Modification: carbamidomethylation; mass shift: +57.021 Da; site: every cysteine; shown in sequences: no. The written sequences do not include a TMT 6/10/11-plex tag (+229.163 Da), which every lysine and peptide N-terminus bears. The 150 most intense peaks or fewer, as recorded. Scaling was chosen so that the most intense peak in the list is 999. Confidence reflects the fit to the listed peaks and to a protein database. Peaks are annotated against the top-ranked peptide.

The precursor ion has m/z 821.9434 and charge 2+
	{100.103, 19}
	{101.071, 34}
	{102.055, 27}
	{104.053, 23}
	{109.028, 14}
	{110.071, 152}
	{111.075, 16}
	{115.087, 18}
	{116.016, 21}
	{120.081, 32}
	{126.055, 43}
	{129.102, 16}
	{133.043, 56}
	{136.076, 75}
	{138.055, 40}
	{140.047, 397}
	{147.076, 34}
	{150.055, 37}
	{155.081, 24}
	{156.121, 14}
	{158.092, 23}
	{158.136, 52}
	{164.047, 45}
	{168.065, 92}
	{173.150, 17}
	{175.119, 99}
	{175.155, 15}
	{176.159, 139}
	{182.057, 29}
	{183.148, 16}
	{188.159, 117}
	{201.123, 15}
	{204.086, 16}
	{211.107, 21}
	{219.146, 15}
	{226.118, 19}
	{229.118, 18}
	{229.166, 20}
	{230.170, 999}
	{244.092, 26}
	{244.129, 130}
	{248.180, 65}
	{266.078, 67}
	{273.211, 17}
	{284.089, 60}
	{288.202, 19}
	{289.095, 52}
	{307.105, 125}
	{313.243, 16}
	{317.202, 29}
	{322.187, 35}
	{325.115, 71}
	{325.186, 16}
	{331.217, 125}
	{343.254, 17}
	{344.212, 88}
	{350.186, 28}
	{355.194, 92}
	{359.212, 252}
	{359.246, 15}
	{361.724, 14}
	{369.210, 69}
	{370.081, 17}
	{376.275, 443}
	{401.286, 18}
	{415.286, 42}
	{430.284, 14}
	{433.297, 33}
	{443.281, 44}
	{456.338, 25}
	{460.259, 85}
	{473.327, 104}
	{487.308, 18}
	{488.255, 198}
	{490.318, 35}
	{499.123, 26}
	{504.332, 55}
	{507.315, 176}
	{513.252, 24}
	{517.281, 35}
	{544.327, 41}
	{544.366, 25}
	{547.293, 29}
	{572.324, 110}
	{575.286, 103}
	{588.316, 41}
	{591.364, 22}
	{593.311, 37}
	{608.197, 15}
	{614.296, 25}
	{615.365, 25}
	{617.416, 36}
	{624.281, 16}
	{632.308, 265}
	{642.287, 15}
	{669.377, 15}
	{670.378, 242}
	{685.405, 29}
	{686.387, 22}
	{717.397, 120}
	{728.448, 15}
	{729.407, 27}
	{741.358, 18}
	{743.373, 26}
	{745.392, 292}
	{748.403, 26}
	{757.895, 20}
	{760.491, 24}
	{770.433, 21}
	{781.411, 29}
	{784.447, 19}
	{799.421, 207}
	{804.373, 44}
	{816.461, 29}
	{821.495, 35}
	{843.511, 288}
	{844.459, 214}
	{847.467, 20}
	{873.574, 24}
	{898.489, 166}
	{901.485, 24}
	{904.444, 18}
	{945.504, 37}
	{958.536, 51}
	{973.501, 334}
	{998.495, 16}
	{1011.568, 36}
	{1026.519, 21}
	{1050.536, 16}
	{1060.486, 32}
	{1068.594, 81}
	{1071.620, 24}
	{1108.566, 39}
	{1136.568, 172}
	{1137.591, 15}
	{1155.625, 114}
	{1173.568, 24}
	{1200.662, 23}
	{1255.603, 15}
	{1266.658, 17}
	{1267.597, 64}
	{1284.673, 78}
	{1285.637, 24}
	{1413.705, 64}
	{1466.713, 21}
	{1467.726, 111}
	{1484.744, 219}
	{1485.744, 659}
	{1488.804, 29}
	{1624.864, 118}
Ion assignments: 376.275 y1+ +K, 507.315 y2+ +M, 670.378 y3+ +Y, 799.421 y4+ +E, 898.489 y5+ +V, 1011.568 y6+ +I, 1068.594 y7+ +G, 1155.625 y8+ +S, 1284.673 y9+ +E, 359.212 b1+ +E, 488.255 b2+ +E, 575.286 b3+ +S, 632.308 b4+ +G, 745.392 b5+ +I, 844.459 b6+ +V, 973.501 b7+ +E, 1136.568 b8+ +Y, 1267.597 b9+ +M, 359.246 y1-NH3+, 781.411 y4-H2O+, 1266.658 y9-H2O+, 614.296 b4-H2O+, 331.217 a1+, 460.259 a2+, 547.293 a3+, 717.397 a5+, 816.461 a6+, 945.504 a7+, 1108.566 a8+, 102.055 imm(E), 104.053 imm(M), 136.076 imm(Y), 230.170 whole tag
Rank 1: EESGIVEYMK
P(correct): 0.99
Runners-up: none close
Theoretical neutral mass: 1641.8690 Da; Error: +2.0 ppm; Intensity explained: 47%; Taxon: Nematostella vectensis; Precursor neutral mass: 1641.872 Da

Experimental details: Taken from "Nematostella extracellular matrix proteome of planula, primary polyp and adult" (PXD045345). The specimen is from Nematostella vectensis. Recorded for this sample: material: decellularized mesoglea (extracellular matrix). The proteins had been digested by trypsin. Note that the instrument was Q Exactive.